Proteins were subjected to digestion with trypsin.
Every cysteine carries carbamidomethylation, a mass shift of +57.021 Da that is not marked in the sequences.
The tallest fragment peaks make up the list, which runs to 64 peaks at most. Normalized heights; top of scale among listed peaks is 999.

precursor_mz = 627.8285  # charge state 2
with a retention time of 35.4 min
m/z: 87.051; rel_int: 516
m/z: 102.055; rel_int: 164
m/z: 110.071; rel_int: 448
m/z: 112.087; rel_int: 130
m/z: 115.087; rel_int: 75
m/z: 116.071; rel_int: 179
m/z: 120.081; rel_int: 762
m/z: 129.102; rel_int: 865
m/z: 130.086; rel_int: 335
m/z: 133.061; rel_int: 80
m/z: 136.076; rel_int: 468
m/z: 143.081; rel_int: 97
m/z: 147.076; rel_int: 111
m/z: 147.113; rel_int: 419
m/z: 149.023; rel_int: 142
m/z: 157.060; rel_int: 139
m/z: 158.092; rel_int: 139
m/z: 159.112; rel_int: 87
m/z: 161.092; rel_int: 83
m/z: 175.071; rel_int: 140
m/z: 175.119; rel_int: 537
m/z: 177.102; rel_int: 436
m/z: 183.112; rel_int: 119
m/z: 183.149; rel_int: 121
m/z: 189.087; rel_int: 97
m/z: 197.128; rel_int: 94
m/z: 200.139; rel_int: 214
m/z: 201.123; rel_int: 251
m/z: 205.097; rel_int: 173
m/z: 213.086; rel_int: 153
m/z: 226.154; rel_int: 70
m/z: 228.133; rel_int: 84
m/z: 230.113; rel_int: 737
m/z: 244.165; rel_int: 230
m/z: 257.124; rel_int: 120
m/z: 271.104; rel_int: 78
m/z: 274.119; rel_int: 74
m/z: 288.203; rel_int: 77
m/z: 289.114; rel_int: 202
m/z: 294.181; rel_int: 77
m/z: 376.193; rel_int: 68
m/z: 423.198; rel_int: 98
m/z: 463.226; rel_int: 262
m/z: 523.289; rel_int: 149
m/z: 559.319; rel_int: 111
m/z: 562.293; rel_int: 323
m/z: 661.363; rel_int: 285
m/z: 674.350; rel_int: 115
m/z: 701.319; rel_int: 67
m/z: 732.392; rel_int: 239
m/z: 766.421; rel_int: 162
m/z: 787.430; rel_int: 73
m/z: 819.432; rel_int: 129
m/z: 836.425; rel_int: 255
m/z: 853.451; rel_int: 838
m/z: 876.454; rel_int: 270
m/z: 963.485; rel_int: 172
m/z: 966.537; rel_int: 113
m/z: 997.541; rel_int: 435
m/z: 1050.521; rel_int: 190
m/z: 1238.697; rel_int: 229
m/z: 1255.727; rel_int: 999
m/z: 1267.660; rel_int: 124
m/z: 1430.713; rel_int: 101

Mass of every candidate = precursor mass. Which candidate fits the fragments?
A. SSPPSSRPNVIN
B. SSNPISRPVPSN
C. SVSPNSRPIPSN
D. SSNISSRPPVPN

D, SSNISSRPPVPN.

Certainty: 99%
Fragment matches:
y1	133.061
y2	230.113
y5	523.289
y7	766.421
y8	853.451
y9	966.537
b2	175.071
b3	289.114
y2-NH3	213.086
y8-NH3	836.425
b2-H2O	157.060
b3-H2O	271.104
a2	147.076
internal-PPV	294.181
imm R-NH3	112.087